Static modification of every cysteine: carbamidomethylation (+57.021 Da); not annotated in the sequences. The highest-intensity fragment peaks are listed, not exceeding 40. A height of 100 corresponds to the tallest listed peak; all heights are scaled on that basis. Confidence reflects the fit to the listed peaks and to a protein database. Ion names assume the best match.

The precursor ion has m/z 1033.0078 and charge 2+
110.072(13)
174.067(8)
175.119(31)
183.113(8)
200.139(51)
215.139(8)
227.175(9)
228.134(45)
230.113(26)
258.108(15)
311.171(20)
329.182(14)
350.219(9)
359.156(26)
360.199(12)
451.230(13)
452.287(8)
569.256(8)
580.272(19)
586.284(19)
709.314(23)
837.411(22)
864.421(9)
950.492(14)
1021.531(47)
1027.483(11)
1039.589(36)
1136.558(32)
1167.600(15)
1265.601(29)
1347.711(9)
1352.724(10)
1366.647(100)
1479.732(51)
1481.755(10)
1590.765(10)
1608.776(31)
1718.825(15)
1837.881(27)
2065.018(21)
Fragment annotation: y(1) = 175.119; a(2) = 200.139; internal LT = 215.139; b(2) = 228.134; internal TQ = 230.113; internal QE = 258.108; b(3)-H2O = 311.171; b(3) = 329.182; internal TQE = 359.156; y(3) = 451.230; b(5)-NH3 = 569.256; y(4) = 580.272; b(5) = 586.284; y(5) = 709.314; y(6) = 837.411; y(7) = 950.492; y(8) = 1021.531; y(9) = 1136.558; y(10) = 1265.601; y(11) = 1366.647; y(12) = 1479.732; y(13)-H2O = 1590.765; y(13) = 1608.776; y(14)-H2O = 1718.825; y(15) = 1837.881; parent = 2065.018
Best candidate: NLTQEITEDALKEEFER
Chance of being right: 99%
Modifications: none; Chemical formula: C88H141N23O34; Error: -0.0 ppm; Order not shown by the fragments: N1-L2, F15-E16

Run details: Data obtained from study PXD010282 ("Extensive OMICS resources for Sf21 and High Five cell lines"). The study covers Spodoptera frugiperda and Trichoplusia ni. Cleaved with trypsin. Fragment m/z values are singly charged equivalents where a charge could be assigned, and as recorded otherwise.